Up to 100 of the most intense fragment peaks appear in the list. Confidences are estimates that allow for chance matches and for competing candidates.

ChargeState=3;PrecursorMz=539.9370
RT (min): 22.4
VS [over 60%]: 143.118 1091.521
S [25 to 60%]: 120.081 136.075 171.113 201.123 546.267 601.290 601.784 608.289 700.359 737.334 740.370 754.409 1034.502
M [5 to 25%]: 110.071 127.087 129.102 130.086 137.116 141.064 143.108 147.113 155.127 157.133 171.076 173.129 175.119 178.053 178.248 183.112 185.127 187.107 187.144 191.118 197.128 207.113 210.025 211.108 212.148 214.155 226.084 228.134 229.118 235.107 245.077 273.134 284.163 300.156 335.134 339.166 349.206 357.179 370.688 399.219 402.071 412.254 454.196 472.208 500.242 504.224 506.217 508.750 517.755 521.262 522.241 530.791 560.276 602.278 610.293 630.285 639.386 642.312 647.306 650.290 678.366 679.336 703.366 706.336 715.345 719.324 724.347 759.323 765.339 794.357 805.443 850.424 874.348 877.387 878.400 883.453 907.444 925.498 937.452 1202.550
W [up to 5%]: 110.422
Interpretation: AVEVQGPSLESGDHGK(+8.01) [0.99]
Mods: a heavy SILAC label on K16 | Chemical formula: C61[13C]6H108N18[15N]2O26 | Monoisotopic mass: 1616.7886 Da | Precursor mass error: +0.4 ppm | Share of listed intensity explained: 52% | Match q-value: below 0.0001 | Protein: Neuroblast differentiation-associated protein AHNAK (AHNAK, Q09666) | Organism: Homo sapiens | Measured neutral mass: 1616.789 Da | Stretches of unproven order: A1-V2, G12-D13
Assigned peaks:
- 155.127: y1 +K(+8.01)
- 212.148: y2 +G
- 349.206: y3 +H
- 521.262: y5 +GD
- 608.289: y6 +S
- 737.334: y7 +E
- 850.424: y8 +L
- 937.452: y9 +S
- 1034.502: y10 +P
- 517.755: y10^2
- 1091.521: y11 +G
- 546.267: y11^2
- 610.293: y12^2 +Q
- 724.347: y14^2 +EV
- 171.113: b2 +AV
- 300.156: b3 +E
- 399.219: b4 +V
- 137.116: y1-18
- 504.224: y5-17
- 719.324: y7-18
- 508.750: y10-18^2
- 1202.550: y12-17
- 601.290: y12-18^2
- 601.784: y12-17^2
- 715.345: y14-18^2
- 143.118: a2
- 173.129: internal SL-28
- 183.112: internal SL-18
- 201.123: internal SL
- 211.108: internal VE-18
- 228.134: internal VQ
- 229.118: internal VE
- 339.166: internal EVQ-18
- 357.179: internal EVQ
- 110.071: H immonium

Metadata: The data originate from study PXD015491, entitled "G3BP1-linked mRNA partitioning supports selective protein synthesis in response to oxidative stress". Sample organism: Homo sapiens. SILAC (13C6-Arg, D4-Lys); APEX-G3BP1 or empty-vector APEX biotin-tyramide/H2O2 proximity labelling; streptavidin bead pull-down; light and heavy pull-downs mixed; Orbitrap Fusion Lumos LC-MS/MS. The sample: strain: PC-3; material: cells; extract: streptavidin pull-down of APEX-biotinylated proteins; silac mix: light empty-vector APEX control and heavy APEX-G3BP1. Proteolysis was carried out with trypsin. Peptides were fragmented with HCD and the spectra were recorded on Orbitrap Fusion Lumos.